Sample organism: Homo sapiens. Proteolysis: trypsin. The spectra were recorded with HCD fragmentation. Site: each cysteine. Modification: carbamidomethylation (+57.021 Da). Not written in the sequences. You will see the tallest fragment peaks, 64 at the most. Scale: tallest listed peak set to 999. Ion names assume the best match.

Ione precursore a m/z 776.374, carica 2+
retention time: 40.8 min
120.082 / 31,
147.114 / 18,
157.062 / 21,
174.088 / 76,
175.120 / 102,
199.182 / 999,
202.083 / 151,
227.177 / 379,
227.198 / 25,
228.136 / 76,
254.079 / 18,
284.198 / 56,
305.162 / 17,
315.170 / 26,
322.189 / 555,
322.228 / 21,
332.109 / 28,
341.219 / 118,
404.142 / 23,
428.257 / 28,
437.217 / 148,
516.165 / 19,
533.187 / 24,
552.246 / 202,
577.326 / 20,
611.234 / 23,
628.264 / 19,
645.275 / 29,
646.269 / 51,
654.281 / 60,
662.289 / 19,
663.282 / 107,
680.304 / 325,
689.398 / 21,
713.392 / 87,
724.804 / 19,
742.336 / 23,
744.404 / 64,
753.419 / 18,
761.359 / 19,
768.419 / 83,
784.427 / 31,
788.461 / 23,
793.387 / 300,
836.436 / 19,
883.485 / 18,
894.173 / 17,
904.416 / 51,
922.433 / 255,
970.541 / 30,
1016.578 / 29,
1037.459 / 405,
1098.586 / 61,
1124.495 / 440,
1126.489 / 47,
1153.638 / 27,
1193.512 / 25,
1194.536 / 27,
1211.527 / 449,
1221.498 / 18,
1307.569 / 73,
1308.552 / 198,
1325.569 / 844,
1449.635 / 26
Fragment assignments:
* 175.120 = y1 +R
* 322.189 = y2 +F
* 437.217 = y3 +N(deam)
* 552.246 = y4 +D
* 680.304 = y5 +Q
* 793.387 = y6 +L
* 922.433 = y7 +E
* 1037.459 = y8 +D
* 1124.495 = y9 +S
* 1211.527 = y10 +S
* 1325.569 = y11 +N
* 663.282 = y11^2+
* 227.177 = b2 +LI
* 341.219 = b3 +N
* 428.257 = b4 +S
* 305.162 = y2-NH3
* 662.289 = y5-H2O
* 904.416 = y7-H2O
* 1193.512 = y10-H2O
* 1307.569 = y11-H2O
* 1308.552 = y11-NH3
* 654.281 = y11-H2O^2+
* 742.336 = b7-NH3
* 199.182 = a2
* 174.088 = NS-CO internal
* 202.083 = NS internal
* 228.136 = IN internal
* 315.170 = INS internal
* 332.109 = SDE internal
* 404.142 = NSSD internal
* 120.082 = imm. F
Sequences that fit:
  LINSSDELQDN(deam)FR (0.99)
Mods: deamidation on N11
Formula: C65H102N18O26
Calculated mass: 1550.7213 Da
Share of listed intensity explained: 86%
Bond coverage: 11 of 12
Protein: Myotubularin-related protein 12 (MTMR12, Q9C0I1)
Location: 598-610
Precursor neutral mass: 1550.733 Da
Residues the ladder does not order: none